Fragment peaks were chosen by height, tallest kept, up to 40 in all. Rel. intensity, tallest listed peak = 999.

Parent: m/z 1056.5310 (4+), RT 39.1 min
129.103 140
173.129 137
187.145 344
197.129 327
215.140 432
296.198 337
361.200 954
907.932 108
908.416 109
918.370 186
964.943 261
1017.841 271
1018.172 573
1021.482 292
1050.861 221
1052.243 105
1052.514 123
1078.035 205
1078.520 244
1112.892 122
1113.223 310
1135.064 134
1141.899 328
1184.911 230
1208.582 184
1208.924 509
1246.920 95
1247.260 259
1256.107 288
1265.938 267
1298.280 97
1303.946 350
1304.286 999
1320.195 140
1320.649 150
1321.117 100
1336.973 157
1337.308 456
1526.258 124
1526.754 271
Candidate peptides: {"ITVNGDAESWVGQNLKGGEIIINGNAENYVGSAYRGDWR": "high"}
Mods: none; Explained intensity: 85%; Species: Methanococcus maripaludis; Precursor neutral mass: 4222.095 Da
Annotated peaks: 187.145 = a2 | 197.129 = b2-H2O | 215.140 = b2 | 296.198 = b3-H2O | 361.200 = y2 | 964.943 = y17 2+ | 1017.841 = y28 3+ | 1018.172 = y28 3+ 13C | 1021.482 = y18 2+ | 1050.861 = y29 3+ | 1052.243 = precursor-NH3 4+ | 1078.035 = y19 2+ | 1112.892 = y30 3+ | 1113.223 = y30 3+ 13C | 1141.899 = y31 3+ | 1184.911 = y32 3+ | 1208.582 = y33 3+ | 1208.924 = y33 3+ 13C | 1246.920 = y34 3+ | 1247.260 = y34 3+ 13C | 1256.107 = y23 2+ | 1265.938 = y35 3+ | 1303.946 = y36 3+ | 1304.286 = y36 3+ 13C | 1336.973 = y37 3+ | 1337.308 = y37 3+ 13C | 1526.258 = y28 2+ | 1526.754 = y28 2+ 13C

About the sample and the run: The study's record names Nitratidesulfovibrio vulgaris str. Hildenborough and Methanococcus maripaludis S2. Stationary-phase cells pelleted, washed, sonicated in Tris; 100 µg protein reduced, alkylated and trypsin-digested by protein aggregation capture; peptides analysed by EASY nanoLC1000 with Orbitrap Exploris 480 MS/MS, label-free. Conditions of this sample: material: whole cells; medium: CCMA medium, anaerobic, 37 °C; time: stationary phase. The protease here was trypsin. Spectra were recorded on Orbitrap Exploris 480 using HCD fragmentation.